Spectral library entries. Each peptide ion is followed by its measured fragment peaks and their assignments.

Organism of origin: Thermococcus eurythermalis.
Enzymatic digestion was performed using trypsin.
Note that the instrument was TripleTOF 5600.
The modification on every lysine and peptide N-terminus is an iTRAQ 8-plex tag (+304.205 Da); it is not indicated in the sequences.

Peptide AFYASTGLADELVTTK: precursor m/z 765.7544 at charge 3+
```
136.075(34) imm. Y;
141.099(17);
143.102(29);
145.107(21);
183.151(24);
188.109(22);
201.180(48);
203.179(30);
219.193(60);
221.193(13);
227.109(14);
233.126(17);
249.135(22);
251.139(27);
255.089(17);
293.204(14);
304.218(13);
305.209(25);
323.218(18);
356.220(13);
376.250(17) b1;
418.295(14);
419.251(14);
434.263(18);
451.298(21);
451.318(100) y1;
453.201(19);
519.339(20);
523.310(19) b2;
548.366(34);
552.356(18);
552.372(19) y2;
582.305(18);
590.377(19);
614.377(18);
645.414(32);
653.420(37) y3;
680.321(21);
686.375(37) b3;
701.344(18);
711.432(37);
713.386(15);
720.431(15);
752.483(21) y4;
757.417(35) b4;
757.427(17);
786.446(15);
786.922(19);
793.395(14);
826.447(22) b5-H2O;
895.493(22);
913.491(39);
928.450(23);
928.477(25);
984.496(24);
984.502(26) b7-H2O;
1002.481(14);
1002.509(14) b7;
1002.531(25);
1139.581(36);
1191.648(14);
1192.618(17);
1215.675(22);
1457.794(19)
```
Estimated confidence: 99%